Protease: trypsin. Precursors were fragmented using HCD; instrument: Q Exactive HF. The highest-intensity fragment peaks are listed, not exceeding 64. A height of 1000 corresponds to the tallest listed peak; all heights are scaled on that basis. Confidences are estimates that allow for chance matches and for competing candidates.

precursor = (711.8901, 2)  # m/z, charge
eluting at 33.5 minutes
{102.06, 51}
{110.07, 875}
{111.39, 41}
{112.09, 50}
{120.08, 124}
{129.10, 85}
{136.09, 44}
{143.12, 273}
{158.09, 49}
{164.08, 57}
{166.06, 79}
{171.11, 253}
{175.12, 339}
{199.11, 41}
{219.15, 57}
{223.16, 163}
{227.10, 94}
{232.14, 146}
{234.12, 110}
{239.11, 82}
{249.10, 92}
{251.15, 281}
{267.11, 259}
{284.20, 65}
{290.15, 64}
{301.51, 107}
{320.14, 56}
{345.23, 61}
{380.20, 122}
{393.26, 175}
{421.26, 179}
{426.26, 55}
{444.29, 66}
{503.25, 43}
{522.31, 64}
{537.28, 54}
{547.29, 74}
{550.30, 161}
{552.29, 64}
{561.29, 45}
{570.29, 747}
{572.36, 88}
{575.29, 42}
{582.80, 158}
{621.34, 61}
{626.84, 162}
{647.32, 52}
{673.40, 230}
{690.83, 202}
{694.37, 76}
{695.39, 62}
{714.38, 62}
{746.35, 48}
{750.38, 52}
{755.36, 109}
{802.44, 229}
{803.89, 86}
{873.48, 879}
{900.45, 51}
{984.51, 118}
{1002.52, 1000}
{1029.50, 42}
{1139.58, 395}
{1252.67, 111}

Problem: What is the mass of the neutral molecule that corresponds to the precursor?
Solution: First m/z − 1.00728, then × 2: 1421.766 Da.

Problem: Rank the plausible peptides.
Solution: AVLHEAETQVLGR 0.99

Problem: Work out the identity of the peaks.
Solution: 175.12 y1; 232.14 y2; 345.23 y3; 444.29 y4; 572.36 y5; 673.40 y6; 802.44 y7; 873.48 y8; 1002.52 y9; 1139.58 y10; 570.29 y10²⁺; 1252.67 y11; 626.84 y11²⁺; 171.11 b2; 284.20 b3; 421.26 b4; 550.30 b5; 621.34 b6; 750.38 b7; 158.09 y1-NH3; 984.51 y9-H2O; 561.29 y10-H2O²⁺; 143.12 a2; 393.26 a4; 522.31 a5; 223.16 internal LH-CO; 239.11 internal HE-CO; 249.10 internal HE-H2O; 251.15 internal LH; 267.11 internal HE; 380.20 internal LHE; 102.06 E immonium; 110.07 H immonium; 112.09 R-NH3 immonium

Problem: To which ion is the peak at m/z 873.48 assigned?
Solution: Identity of m/z 873.48: y8 - the last 8 residues (AETQVLGR), charge 1+.

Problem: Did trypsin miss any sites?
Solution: Count: 0.